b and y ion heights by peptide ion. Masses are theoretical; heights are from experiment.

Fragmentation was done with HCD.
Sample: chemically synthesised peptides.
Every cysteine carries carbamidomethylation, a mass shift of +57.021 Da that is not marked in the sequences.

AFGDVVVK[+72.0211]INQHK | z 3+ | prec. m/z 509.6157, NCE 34
147.113	48	y1
219.113	30	b2
276.134	4	b3
284.172	25	y2
391.161	4	b4
412.230	7	y3
420.240	14	y6++
469.775	21	y7++
519.309	21	y8++
526.273	46	y4
568.843	5	y9++
622.338	7	b11++
626.356	4	y10++
639.357	60	y5
654.867	13	y11++
839.473	100	y6
938.542	96	y7
1037.610	35	y8
1136.679	4	y9

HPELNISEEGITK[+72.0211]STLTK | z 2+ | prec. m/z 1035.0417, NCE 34
147.113	30	y1
235.119	100	b2
248.160	41	y2
361.245	26	y3
364.162	11	b3
462.292	16	y4
549.324	25	y5
591.289	10	b5
704.373	14	b6
749.440	16	y6
791.405	8	b7
850.488	28	y7
1020.594	14	y9
1106.511	16	b10
1219.595	27	b11
1278.679	9	y11
1320.643	19	b12
1365.711	32	y12
1478.795	10	y13
1592.838	9	y14

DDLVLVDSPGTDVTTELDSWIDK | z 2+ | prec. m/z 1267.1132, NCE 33
147.113	6	y1
231.061	9	b2
262.140	11	y2
344.145	100	b3
375.224	6	y3
443.214	68	b4
556.298	22	b5
648.335	13	y5
655.366	9	b6
763.362	7	y6
876.446	13	y7
1106.536	7	y9
1207.584	10	y10
1306.652	8	y11
1579.749	10	y14
1676.801	28	y15
1763.833	9	y16

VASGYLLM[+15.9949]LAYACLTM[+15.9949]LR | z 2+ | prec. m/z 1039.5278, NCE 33
171.113	5	b2
175.119	100	y1
258.145	72	b3
288.203	43	y2
315.166	26	b4
478.230	19	b5
591.314	5	b6
1198.618	6	b11

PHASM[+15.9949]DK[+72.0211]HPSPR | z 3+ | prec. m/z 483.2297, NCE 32
175.119	7	y1
228.632	6	y4++
235.119	47	b2
272.172	9	y2
297.161	7	y5++
306.156	4	b3
328.129	1	b6++
359.204	10	y3
393.188	1	b4
397.219	11	y6++
454.733	1	y7++
456.257	100	y4
496.716	2	b8++
528.251	2	y8++
571.767	18	y9++
588.759	4	b10++
593.315	17	y5
607.285	16	y10++
655.250	7	b6
675.815	4	y11++
793.432	2	y6
855.367	8	b7
908.458	4	y7
992.425	3	b8
1055.494	1	y8

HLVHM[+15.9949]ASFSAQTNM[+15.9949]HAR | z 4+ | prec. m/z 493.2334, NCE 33
175.119	53	y1
244.142	69	b4++
246.156	35	y2
251.150	41	b2
317.660	100	b5++
350.219	49	b3
353.179	63	b6++
383.215	65	y3
396.695	74	b7++
487.278	63	b4
644.293	51	y5
745.341	44	y6
944.437	31	y8